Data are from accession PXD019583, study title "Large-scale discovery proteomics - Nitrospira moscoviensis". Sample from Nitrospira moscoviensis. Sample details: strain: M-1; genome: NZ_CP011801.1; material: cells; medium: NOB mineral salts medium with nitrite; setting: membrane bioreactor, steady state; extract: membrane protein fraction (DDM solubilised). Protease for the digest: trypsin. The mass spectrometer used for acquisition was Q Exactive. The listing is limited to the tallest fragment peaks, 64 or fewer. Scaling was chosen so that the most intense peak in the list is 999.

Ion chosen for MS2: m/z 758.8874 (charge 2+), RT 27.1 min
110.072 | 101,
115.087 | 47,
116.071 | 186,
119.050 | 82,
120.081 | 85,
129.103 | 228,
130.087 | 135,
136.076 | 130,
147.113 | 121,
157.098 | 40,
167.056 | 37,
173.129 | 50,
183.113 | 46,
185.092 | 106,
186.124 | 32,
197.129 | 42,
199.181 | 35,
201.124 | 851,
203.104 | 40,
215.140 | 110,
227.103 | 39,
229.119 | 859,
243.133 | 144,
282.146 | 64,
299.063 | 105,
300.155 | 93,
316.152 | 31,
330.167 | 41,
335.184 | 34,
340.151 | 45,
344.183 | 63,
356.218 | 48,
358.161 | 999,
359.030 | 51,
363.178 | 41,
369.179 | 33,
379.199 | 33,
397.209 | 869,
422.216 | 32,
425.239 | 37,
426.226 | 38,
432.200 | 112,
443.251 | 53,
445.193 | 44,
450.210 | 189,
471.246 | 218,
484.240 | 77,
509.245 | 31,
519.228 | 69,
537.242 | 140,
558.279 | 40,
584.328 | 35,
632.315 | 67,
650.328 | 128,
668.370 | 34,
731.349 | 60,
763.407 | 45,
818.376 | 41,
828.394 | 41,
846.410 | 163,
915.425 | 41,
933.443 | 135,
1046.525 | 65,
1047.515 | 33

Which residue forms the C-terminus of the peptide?
Proline, written P.

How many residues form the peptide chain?
The peptide is 15 residues long.

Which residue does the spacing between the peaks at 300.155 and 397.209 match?
Here the gap is 97.054, a match for proline (P) with its residue mass of 97.053.

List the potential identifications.
DLEILSPAGHSPPSP
How sure: confident

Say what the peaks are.
| m/z | ion |
|---|---|
| 358.161 | b3 |
| 397.209 | y4 |
| 229.119 | b2 |
| 201.124 | a2 |
| 471.246 | b4 |
| 450.210 | int. PAGHS |
| 116.071 | y1 |
| 846.410 | y9 |
| 243.133 | int. LE |
| 933.443 | y10 |
| 215.140 | int. LE-CO |
| 185.092 | y2-H2O |
| 110.072 | Imm-H |
| 300.155 | y3 |
| 484.240 | y5 |
| 1046.525 | y11 |
| 282.146 | y3-H2O |
| 731.349 | y8-H2O |
| 443.251 | a4 |
| 356.218 | int. LEI |
| 340.151 | b3-H2O |
| 330.167 | a3 |
| 363.178 | int. PAGH |
| 828.394 | y9-H2O |
| 915.425 | y10-H2O |
| 203.104 | y2 |
| 584.328 | b5 |
| 379.199 | y4-H2O |
| 369.179 | int. SPPS |

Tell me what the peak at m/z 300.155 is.
The annotation at m/z 300.155 is y3, which stands for the last 3 residues (PSP), charge 1+.

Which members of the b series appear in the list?
b2, b3, b4 and b5.

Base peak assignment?
m/z 358.161: b3, the first 3 residues (DLE), charge 1+.